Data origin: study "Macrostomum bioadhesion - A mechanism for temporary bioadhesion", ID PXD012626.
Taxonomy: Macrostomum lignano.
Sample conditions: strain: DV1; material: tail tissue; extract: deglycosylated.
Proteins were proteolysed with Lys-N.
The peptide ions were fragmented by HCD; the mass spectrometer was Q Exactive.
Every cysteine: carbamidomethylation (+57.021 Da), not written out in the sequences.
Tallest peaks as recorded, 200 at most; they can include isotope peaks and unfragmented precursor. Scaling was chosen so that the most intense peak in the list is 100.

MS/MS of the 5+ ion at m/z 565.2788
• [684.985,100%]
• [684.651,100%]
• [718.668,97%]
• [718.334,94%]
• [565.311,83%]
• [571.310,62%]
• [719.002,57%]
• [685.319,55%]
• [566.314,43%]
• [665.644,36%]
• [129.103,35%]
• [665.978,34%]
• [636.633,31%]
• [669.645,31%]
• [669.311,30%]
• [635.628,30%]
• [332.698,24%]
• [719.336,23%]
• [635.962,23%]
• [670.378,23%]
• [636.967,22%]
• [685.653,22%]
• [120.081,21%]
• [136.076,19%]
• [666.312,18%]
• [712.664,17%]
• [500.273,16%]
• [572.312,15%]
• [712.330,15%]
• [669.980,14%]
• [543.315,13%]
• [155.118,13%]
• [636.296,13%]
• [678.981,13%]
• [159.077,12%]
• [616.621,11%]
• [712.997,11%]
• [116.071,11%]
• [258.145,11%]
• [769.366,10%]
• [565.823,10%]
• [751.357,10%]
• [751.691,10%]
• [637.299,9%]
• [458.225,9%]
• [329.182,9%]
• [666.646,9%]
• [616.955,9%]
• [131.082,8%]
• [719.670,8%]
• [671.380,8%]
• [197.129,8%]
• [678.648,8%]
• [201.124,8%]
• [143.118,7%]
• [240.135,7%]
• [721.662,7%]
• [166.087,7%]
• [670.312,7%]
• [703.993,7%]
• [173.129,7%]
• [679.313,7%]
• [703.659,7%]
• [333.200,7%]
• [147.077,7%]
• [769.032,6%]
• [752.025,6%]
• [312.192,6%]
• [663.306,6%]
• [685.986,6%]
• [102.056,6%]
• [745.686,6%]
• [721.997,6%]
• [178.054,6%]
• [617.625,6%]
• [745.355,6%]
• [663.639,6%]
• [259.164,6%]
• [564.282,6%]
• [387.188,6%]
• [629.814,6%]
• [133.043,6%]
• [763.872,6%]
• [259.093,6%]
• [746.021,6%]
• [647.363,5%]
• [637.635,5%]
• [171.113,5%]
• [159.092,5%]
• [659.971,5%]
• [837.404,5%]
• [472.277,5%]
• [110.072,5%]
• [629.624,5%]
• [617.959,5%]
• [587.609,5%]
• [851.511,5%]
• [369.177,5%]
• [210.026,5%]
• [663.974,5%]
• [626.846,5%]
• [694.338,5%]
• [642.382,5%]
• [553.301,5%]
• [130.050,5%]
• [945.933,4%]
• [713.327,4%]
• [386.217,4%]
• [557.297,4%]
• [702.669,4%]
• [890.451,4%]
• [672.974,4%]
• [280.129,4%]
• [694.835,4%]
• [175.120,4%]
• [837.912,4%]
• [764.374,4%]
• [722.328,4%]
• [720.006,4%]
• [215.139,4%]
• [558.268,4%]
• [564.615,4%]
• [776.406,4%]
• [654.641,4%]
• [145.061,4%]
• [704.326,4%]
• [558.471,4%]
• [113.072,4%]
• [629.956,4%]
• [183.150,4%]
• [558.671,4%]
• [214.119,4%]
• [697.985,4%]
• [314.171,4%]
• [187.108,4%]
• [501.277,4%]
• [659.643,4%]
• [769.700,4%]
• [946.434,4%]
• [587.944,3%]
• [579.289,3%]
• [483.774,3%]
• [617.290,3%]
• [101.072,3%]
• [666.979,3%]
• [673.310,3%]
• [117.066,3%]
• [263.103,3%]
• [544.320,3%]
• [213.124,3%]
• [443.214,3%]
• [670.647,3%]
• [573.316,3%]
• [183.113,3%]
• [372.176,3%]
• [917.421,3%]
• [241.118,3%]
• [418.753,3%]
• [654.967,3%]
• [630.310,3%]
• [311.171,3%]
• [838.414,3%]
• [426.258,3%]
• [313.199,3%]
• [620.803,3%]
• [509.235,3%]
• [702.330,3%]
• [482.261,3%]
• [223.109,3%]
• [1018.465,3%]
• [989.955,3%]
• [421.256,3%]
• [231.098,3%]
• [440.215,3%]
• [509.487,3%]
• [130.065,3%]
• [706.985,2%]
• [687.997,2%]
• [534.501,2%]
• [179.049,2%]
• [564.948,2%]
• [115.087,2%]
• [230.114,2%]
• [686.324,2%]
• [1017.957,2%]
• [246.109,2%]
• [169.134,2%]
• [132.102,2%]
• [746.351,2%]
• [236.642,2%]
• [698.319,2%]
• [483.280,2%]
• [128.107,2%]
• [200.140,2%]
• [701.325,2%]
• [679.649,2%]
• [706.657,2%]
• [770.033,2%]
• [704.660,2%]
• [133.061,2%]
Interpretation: KEEIAVTGSGCFRETSYNESRVRF (confidence 0.99)
Modified residues: only the fixed ones
Molecular formula: C120H188N36O41S
Theoretical neutral mass: 2821.3453 Da
Precursor mass error: +4.3 ppm
Explained intensity: 59%
Bonds covered: 14 of 23
Fragment matches: imm. E = 102.056 | int. GS-28 = 117.066 | imm. F = 120.081 | int. TG-28 = 131.082 | imm. C(cam) = 133.043 | imm. Y = 136.076 | int. AV-28 = 143.118 | int. GS = 145.061 | int. TG = 159.077 | y1 = 166.087 | int. AV = 171.113 | int. VT-28 = 173.129 | int. VT-18 = 183.113 | int. VT = 201.124 | int. ET = 231.098 | b2-18 = 240.135 | b2-17 = 241.118 | int. TGS = 246.109 | b2 = 258.145 | int. EE = 259.093 | int. EIA = 314.171 | int. AVTG = 329.182 | y5(2+) = 332.698 | y5(2+)+i = 333.200 | b3-18 = 369.177 | int. EEI = 372.176 | b7(2+) = 386.217 | b3 = 387.188 | y3 = 421.256 | int. EEIA = 443.214 | a4 = 472.277 | b4-18 = 482.261 | b4 = 500.273 | b4+i = 501.277 | a5 = 543.315 | a5+i = 544.320 | b5-18 = 553.301 | b5 = 571.310 | b5+i = 572.312 | b5+2i = 573.316 | y9(2+) = 579.289 | y10-18(2+) = 620.803 | y10(2+) = 629.814 | y15(3+) = 636.633 | y15(3+)+i = 636.967 | y15(3+)+2i = 637.299 | y15(3+)+3i = 637.635 | a6 = 642.382 | y5-17 = 647.363 | y16(3+) = 665.644 | y16(3+)+i = 665.978 | y16(3+)+2i = 666.312 | y16(3+)+3i = 666.646 | b6 = 670.378 | b6+i = 671.380 | y17(3+) = 684.651 | y17(3+)+i = 684.985 | y17(3+)+2i = 685.319 | y17(3+)+3i = 685.653 | y11(2+) = 694.338 | y11(2+)+i = 694.835 | y18(3+) = 718.334 | y18(3+)+i = 718.668 | y18(3+)+2i = 719.002 | y18(3+)+3i = 719.336 | y19(3+) = 751.357 | y19(3+)+i = 751.691 | y19(3+)+2i = 752.025 | y12-17(2+) = 763.872 | y12-17(2+)+i = 764.374 | y6-17 = 776.406 | y13-17(2+) = 837.404 | y13-17(2+)+i = 837.912 | y13-17(2+)+2i = 838.414 | y7-17 = 890.451 | y14-17(2+) = 917.421 | y15-17(2+) = 945.933 | y15-17(2+)+i = 946.434 | y17-17(2+) = 1017.957 | y17-17(2+)+i = 1018.465